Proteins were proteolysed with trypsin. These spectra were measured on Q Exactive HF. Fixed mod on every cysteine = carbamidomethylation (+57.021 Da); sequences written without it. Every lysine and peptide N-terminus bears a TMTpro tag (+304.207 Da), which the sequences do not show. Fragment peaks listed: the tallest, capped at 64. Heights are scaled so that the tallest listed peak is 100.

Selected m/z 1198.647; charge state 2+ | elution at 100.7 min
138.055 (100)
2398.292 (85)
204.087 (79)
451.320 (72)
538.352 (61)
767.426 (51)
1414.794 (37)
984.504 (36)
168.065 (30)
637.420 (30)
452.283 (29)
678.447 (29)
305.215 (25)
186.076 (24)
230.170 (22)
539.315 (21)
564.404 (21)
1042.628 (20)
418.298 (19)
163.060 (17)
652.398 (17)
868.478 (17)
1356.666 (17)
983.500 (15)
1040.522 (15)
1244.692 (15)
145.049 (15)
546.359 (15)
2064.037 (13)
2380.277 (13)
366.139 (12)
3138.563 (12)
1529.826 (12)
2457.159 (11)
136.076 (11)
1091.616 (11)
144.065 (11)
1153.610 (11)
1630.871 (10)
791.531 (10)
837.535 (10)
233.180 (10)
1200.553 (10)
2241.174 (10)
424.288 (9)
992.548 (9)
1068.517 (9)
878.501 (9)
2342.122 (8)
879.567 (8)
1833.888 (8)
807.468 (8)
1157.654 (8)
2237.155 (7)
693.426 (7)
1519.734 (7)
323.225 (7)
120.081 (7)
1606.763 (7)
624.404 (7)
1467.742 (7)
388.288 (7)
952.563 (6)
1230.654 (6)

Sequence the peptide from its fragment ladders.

The uncharged mass of the precursor at m/z 1198.647 (2+) is 2395.279 Da.

y series read C-terminus first; origin at water plus a proton (19.018):
y1 451.320: +432.302 = K(+304.21)
y2 564.404: +113.084 = L/I
y3 678.447: +114.043 = N
y4 791.531: +113.084 = L/I
Remainder from the last y ion to MH+: 1604.76 = an open gap

Stepping through the b ions from the N-terminus, beginning from a proton (1.007):
b1 452.283: +451.276 = F with the terminal +304.21
b2 539.315: +87.032 = S
b3 652.398: +113.083 = L/I
b4 767.426: +115.028 = D
b5 868.478: +101.052 = T
b6 983.500: +115.022 = a mass that would fit D
b7 1040.522: +57.022 = G
b8 1153.610: +113.088 = L/I

b 1153.610 plus y 791.531 differs from the neutral mass plus two protons by 452.15 = an open gap

That gives FSLDT[115.022]GL[452.15]LNLK; these steps do not settle the rest. L stands for leucine or isoleucine, which have the same mass.

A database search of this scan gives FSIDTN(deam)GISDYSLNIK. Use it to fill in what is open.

- N(deam): calculated 115.027, observed 115.022
- SDYS: calculated 452.154, observed 452.15
Calculated mass 2395.277 Da; observed 2395.279 Da.

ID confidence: almost certain
Peak identities: {"y1": 451.320, "b4": 767.426, "b1": 452.283, "y3": 678.447, "tag ion": 305.215, "b2": 539.315, "y2": 564.404, "b3": 652.398, "b5": 868.478, "b6": 983.500, "b7": 1040.522, "imm(Y)": 136.076, "b8": 1153.610, "y4": 791.531, "a1": 424.288, "imm(F)": 120.081, "a3": 624.404}